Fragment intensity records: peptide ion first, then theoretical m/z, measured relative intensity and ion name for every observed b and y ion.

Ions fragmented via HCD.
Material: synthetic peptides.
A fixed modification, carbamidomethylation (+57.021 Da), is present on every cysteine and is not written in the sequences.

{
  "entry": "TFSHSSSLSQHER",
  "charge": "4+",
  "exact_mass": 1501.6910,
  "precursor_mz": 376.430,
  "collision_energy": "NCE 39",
  "peaks": [[175.119, 1000, "y1"], [304.162, 518, "y2"], [328.659, 181, "y5²⁺"], [441.220, 768, "y3"], [569.279, 397, "y4"], [656.311, 826, "y5"], [769.395, 174, "y6"], [856.427, 120, "y7"], [943.459, 96, "y8"], [1030.491, 147, "y9"]]
}

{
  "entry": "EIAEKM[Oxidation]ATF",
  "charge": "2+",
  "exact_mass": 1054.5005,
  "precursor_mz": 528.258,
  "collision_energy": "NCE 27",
  "peaks": [[166.086, 743, "y1"], [243.134, 345, "b2"], [267.134, 320, "y2"], [314.171, 43, "b3"], [338.171, 11, "y3"], [359.676, 5, "b6²⁺"], [371.676, 11, "y6²⁺"], [395.194, 13, "b7²⁺"], [407.194, 195, "y7²⁺"], [443.214, 23, "b4"], [445.718, 42, "b8²⁺"], [463.736, 30, "y8²⁺"], [485.206, 44, "y4"], [571.309, 14, "b5"], [613.301, 346, "y5"], [718.344, 19, "b6"], [742.344, 247, "y6"], [789.381, 89, "b7"], [813.381, 1000, "y7"], [890.429, 99, "b8"], [926.465, 11, "y8"]]
}

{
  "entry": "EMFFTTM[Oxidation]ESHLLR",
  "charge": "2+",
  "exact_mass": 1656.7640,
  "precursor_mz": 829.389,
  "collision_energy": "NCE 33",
  "peaks": [[175.119, 331, "y1"], [261.090, 1000, "b2"], [288.203, 241, "y2"], [401.287, 188, "y3"], [408.159, 403, "b3"], [451.232, 57, "y7²⁺"], [501.755, 133, "y8²⁺"], [538.346, 223, "y4"], [552.279, 256, "y9²⁺"], [555.227, 40, "b4"], [625.378, 401, "y5"], [625.814, 250, "y10²⁺"], [656.275, 20, "b5"], [699.348, 272, "y11²⁺"], [742.333, 28, "b12²⁺"], [754.421, 408, "y6"], [764.868, 24, "y12²⁺"], [901.456, 259, "y7"], [1002.504, 484, "y8"], [1103.551, 669, "y9"], [1250.620, 357, "y10"], [1257.491, 15, "b10"], [1397.688, 143, "y11"]]
}

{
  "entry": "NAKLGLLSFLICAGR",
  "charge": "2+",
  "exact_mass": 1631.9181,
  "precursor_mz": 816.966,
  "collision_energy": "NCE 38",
  "peaks": [[175.119, 331, "y1"], [186.087, 115, "b2"], [303.178, 109, "y3"], [314.182, 69, "b3"], [427.266, 256, "b4"], [463.208, 64, "y4"], [484.288, 73, "b5"], [576.292, 120, "y5"], [689.376, 67, "y6"], [836.445, 119, "y7"], [923.477, 487, "y8"], [1036.561, 474, "y9"], [1149.645, 174, "y10"], [1206.666, 1000, "y11"], [1319.750, 543, "y12"], [1447.845, 85, "y13"]]
}

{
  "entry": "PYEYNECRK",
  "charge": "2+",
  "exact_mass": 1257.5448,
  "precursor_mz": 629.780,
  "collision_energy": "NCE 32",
  "peaks": [[147.113, 66, "y1"], [261.123, 623, "b2"], [303.214, 62, "y2"], [353.669, 39, "y5²⁺"], [390.166, 458, "b3"], [435.200, 77, "y6²⁺"], [463.245, 224, "y3"], [499.722, 177, "y7²⁺"], [553.229, 78, "b4"], [556.727, 50, "b8²⁺"], [581.253, 343, "y8²⁺"], [592.287, 90, "y4"], [706.330, 343, "y5"], [869.393, 730, "y6"], [998.436, 1000, "y7"], [1161.499, 637, "y8"]]
}

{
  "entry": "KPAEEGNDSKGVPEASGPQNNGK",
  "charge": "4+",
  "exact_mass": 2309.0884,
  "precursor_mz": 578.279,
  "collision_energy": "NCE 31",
  "peaks": [[147.113, 74, "y1"], [204.134, 126, "y2"], [226.155, 99, "b2"], [318.177, 107, "y3"], [329.169, 844, "y6²⁺"], [357.680, 464, "y7²⁺"], [401.196, 291, "y8²⁺"], [432.220, 290, "y4"], [480.232, 132, "b14³⁺"], [503.911, 41, "b15³⁺"], [528.751, 79, "b10²⁺"], [549.762, 67, "y11²⁺"], [555.277, 56, "b5"], [557.262, 58, "b11²⁺"], [560.279, 144, "y5"], [606.796, 598, "b12²⁺"], [655.323, 94, "b13²⁺"], [657.331, 827, "y6"], [714.353, 502, "y7"], [719.844, 1000, "b14²⁺"], [755.363, 409, "b15²⁺"], [798.879, 128, "b16²⁺"], [801.385, 373, "y8"], [827.389, 126, "b17²⁺"], [841.369, 113, "b8"], [872.422, 156, "y9"], [1212.585, 125, "b12"]]
}

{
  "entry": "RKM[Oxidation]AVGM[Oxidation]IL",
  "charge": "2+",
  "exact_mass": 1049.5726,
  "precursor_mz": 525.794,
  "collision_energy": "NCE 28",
  "peaks": [[132.102, 98, "y1"], [245.186, 364, "y2"], [285.203, 22, "b2"], [403.704, 659, "b7²⁺"], [432.239, 51, "b3"], [449.243, 36, "y4"], [460.246, 1000, "b8²⁺"], [503.276, 126, "b4"], [602.344, 309, "b5"], [659.366, 98, "b6"], [806.401, 590, "b7"]]
}

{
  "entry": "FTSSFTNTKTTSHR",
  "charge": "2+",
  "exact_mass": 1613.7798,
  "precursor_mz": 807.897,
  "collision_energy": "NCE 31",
  "peaks": [[175.119, 381, "y1"], [249.123, 337, "b2"], [312.178, 115, "y2"], [336.155, 57, "b3"], [399.210, 195, "y3"], [423.187, 126, "b4"], [472.749, 53, "y8²⁺"], [500.258, 239, "y4"], [523.273, 234, "y9²⁺"], [570.256, 46, "b5"], [596.807, 300, "y10²⁺"], [601.305, 629, "y5"], [640.323, 380, "y11²⁺"], [671.304, 35, "b6"], [683.839, 1000, "y12²⁺"], [729.400, 387, "y6"], [734.363, 553, "y13²⁺"], [785.346, 31, "b7"], [830.448, 409, "y7"], [886.394, 65, "b8"], [944.491, 578, "y8"], [1045.538, 896, "y9"], [1115.537, 74, "b10"], [1192.607, 366, "y10"], [1216.584, 46, "b11"], [1279.639, 252, "y11"], [1366.671, 421, "y12"], [1440.675, 81, "b13"]]
}

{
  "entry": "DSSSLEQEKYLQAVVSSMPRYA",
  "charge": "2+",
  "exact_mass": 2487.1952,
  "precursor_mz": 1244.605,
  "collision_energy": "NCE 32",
  "peaks": [[377.130, 223, "b4"], [490.214, 169, "b5"], [506.272, 617, "y4"], [619.257, 177, "b6"], [637.313, 187, "y5"], [724.345, 300, "y6"], [747.316, 156, "b7"], [811.377, 1000, "y7"], [876.358, 311, "b8"], [910.445, 862, "y8"], [926.452, 143, "b17²⁺"], [1009.514, 440, "y9"], [1080.551, 861, "y10"], [1143.575, 206, "y20²⁺"], [1167.516, 331, "b10"], [1187.091, 268, "y21²⁺"], [1208.609, 746, "y11"], [1321.693, 617, "y12"], [1484.757, 444, "y13"]]
}